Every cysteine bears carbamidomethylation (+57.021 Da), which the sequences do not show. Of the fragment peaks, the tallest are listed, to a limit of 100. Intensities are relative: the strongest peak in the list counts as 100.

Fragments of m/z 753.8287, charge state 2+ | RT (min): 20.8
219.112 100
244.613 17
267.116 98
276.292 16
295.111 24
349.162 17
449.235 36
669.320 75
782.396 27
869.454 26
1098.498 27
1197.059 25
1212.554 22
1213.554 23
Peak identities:
* 449.235 = y4
* 669.320 = y6
* 782.396 = y7
* 1098.498 = y10
* 1212.554 = y11
* 295.111 = b2
* 267.116 = a2
* 1213.554 = y11 isotope
Best candidate: YMNNDSIGYNSTK
Match probability: 0.90
Modified residues: none
Elemental formula: C63H95N17O24S
Monoisotopic mass: 1505.6457 Da
Matched intensity: 62%
Bond coverage: 5 of 12
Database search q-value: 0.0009
Measured neutral mass: 1505.643 Da
Order not shown by the fragments: Y1-M2, N4-S6, G8-Y9, N10-K13

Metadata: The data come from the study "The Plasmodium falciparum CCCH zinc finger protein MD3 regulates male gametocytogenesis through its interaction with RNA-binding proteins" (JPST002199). Sample conditions: organism: Plasmodium falciparum. The peptides come from proteins digested with trypsin. Fragmentation mode: HCD.